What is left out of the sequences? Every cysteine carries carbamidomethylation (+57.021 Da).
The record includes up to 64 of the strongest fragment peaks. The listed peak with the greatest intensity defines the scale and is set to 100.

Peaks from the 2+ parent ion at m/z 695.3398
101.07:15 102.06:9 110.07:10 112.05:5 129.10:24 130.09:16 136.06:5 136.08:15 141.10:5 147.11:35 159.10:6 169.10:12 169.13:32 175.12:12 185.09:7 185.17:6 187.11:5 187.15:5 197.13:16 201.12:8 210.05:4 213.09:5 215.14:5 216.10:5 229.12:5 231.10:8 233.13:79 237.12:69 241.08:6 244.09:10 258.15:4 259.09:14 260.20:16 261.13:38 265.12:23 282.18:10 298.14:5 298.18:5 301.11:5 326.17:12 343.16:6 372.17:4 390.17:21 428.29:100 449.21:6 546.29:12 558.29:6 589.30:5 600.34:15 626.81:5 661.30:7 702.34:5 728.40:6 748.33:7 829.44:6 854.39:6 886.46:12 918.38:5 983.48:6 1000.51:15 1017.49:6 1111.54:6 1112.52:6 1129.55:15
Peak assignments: 147.11: y1 +K, 260.20: y2 +L, 428.29: y4 +PA, 600.34: y6 +GD, 728.40: y7 +Q, 829.44: y8 +T, 886.46: y9 +G, 1000.51: y10 +N, 1129.55: y11 +E, 261.13: b2 +M(+15.99)L, 390.17: b3 +E, 129.10: y1-H2O, 130.09: y1-NH3, 983.48: y10-NH3, 1111.54: y11-H2O, 1112.52: y11-NH3, 197.13: b2-CH4SO, 326.17: b3-CH4SO, 233.13: a2, 141.10: PA-CO internal, 169.10: PA internal, 185.09: DP-CO internal, 213.09: DP internal, 216.10: EN-CO internal, 244.09: EN internal, 282.18: PAL internal, 301.11: ENG internal, 101.07: Imm-Q, 102.06: Imm-E
Sequence: M(+15.99)LENGTQGDPALK, probability 99%
Theoretical neutral mass: 1388.6606 Da
Error: +3.2 ppm
Bonds covered: 9 of 12
Neutral mass: 1388.665 Da
Stretches of unproven order: M1-L2, G8-D9, P10-A11

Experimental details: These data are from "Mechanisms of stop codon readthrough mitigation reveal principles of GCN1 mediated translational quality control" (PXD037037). The study's record names Caenorhabditis elegans and Homo sapiens. Proteolysis was carried out with trypsin. Instrument: Q Exactive HF, HCD.